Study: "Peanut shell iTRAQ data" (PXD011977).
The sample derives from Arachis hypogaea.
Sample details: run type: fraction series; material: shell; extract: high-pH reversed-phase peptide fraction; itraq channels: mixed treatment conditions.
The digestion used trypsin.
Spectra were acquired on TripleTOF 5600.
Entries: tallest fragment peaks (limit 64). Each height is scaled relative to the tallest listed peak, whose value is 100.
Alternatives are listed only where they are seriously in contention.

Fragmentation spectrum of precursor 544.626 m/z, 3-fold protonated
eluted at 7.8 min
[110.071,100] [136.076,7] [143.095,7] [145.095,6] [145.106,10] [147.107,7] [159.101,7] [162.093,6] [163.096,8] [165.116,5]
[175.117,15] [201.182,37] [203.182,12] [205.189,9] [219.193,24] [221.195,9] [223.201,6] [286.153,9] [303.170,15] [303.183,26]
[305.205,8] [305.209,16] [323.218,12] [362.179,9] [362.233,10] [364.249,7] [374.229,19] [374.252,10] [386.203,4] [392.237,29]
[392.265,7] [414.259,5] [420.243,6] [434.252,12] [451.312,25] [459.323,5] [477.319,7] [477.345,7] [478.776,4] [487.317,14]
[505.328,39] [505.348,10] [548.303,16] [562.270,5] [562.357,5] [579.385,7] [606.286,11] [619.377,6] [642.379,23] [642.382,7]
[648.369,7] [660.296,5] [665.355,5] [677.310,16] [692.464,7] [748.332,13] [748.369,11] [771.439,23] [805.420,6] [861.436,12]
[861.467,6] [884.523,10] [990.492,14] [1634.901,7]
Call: (itraq8)-SIHELAATSDQR, near certain
Modifications: an iTRAQ 8-plex tag on the N-terminus
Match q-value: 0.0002
From protein: SH3 domain-containing protein (Ahy_B03g064569, A0A444ZZW2)
Annotated peaks:
110.07: imm H
505.33: b2+
392.24: b1+
303.18: y2+
771.44: b4+
677.31: y6+
175.12: y1+
487.32: b2-H2O+
990.49: y9+
861.44: y8+
748.37: y7+
606.29: y5+
884.52: b5+
286.15: y2-NH3+
364.25: a1+
642.38: b3+
660.30: y6-NH3+
665.36: b10++